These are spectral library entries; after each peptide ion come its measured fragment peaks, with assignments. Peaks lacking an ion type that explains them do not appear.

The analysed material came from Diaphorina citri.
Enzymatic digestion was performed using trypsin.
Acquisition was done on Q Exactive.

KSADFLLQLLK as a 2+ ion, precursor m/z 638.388
  88.04 50 "imm(D)"
  101.07 150 "imm(Q)"
  101.11 87 "a1"
  120.08 431 "imm(F)"
  129.10 999 "y1-H2O"
  130.09 218 "y1-NH3"
  147.11 332 "y1"
  260.20 123 "y2"
  269.16 104 "b3-H2O"
  355.23 60 "internal LLQ"
  373.28 81 "y3"
  629.88 58 "prec-NH3++"
  662.35 72 "b6"
  775.43 106 "b7"
  874.57 77 "y7"
  903.49 145 "b8"
  989.61 59 "y8"
  1016.58 93 "b9"
  1060.64 114 "y9"
  1147.65 187 "y10"
Confidence in the match: very strong, 99%